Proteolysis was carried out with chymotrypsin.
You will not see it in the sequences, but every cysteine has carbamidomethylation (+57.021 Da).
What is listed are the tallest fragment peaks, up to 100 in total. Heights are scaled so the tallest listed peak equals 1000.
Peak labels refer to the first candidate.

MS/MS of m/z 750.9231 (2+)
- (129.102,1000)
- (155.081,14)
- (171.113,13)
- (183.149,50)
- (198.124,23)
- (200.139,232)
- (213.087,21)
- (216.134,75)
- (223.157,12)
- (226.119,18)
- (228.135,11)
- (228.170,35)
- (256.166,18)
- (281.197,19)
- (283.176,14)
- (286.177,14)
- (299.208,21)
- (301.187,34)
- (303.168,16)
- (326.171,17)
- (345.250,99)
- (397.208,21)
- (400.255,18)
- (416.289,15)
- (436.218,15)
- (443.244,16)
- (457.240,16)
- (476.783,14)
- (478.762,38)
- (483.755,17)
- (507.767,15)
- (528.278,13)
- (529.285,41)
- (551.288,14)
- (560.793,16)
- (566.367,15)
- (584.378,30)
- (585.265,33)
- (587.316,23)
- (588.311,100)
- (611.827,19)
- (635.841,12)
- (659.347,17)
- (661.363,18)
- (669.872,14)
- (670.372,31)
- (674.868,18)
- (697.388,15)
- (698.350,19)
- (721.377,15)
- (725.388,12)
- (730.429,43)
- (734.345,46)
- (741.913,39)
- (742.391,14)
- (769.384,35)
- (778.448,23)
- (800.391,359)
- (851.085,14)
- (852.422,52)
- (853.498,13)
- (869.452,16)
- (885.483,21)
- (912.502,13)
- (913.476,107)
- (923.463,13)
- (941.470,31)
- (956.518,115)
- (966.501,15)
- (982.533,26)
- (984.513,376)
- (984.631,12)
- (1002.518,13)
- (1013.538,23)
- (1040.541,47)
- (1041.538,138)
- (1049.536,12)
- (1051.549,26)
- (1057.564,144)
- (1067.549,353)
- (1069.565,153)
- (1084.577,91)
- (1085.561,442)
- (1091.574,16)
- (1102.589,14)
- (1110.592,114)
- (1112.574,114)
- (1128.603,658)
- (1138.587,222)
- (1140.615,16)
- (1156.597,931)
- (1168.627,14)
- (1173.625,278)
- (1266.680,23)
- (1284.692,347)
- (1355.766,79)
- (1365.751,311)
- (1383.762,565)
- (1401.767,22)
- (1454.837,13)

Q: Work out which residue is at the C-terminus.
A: Valine (V)

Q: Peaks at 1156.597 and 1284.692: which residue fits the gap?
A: Here the gap is 128.095, a match for lysine (K) with its residue mass of 128.095.

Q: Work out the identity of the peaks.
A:
y3 +KVV 345.25
y4 +A 416.29
b2 +SK 216.13
b3 +S 303.17
b5 +ER 588.31
b7 +PD 800.39
b8 +L 913.48
b8^2 457.24
b9 +A 984.51
b10 +T 1085.56
b11 +A 1156.60
b12 +K 1284.69
b13 +V 1383.76
b2-H2O 198.12
b9-H2O 966.50
b9-H2O^2 483.76
b10-H2O 1067.55
b11-H2O 1138.59
b12-H2O 1266.68
b13-H2O 1365.75
a8 885.48
a9 956.52
a10 1057.56
a11 1128.60
a13 1355.77
precursor-H2O^2 741.91
AK internal 200.14
PD internal 213.09
KV internal 228.17
TAK-H2O internal 283.18
LAT internal 286.18
AKV internal 299.21
TAK internal 301.19
PDL internal 326.17
PDLA internal 397.21
TAKV internal 400.26

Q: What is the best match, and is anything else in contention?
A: SKSERPDLATAKVV
Probability correct: 99%

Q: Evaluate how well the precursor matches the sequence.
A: Calculation gives m/z 750.9227, hence an error of +0.6 ppm.